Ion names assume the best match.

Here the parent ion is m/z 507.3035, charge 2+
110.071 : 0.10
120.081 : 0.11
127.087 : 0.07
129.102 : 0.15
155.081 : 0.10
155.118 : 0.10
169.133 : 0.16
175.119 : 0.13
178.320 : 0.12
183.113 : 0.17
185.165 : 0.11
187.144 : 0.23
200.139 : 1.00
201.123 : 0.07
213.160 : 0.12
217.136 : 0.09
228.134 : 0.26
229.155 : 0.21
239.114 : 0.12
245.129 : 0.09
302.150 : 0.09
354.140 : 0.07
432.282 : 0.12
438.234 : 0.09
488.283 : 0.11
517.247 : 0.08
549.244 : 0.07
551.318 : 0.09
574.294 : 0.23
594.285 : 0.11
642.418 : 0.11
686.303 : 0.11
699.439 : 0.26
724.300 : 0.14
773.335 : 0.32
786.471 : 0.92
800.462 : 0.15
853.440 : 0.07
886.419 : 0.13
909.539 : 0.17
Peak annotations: 432.282 = y4 | 642.418 = y6 +PI | 699.439 = y7 +G | 786.471 = y8 +S | 228.134 = b2 +NL | 129.102 = y1-H2O | 201.123 = y2-NH3 | 200.139 = a2
ID: NLSGPITIAK
Conf.: 0.90
Modifications: none
Precursor mass error: +0.7 ppm
Intensity explained: 42%
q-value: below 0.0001
Precursor neutral mass: 1012.592 Da
Likely interfering peptide: THQNQDLGPFISHEMNR/4 at m/z 506.74, with 175.119 = y1 | 239.114 = b2 | 549.244 = y4 | 686.303 = y5 | 724.300 = b6 | 773.335 = y6 | 886.419 = y7

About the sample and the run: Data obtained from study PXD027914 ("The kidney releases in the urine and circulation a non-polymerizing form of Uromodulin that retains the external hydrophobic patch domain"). Sample details: organism: Homo sapiens; method: Orbitrap Fusion Lumos, trypsin digest, EThcD. The digestion used trypsin. Fragmentation by HCD.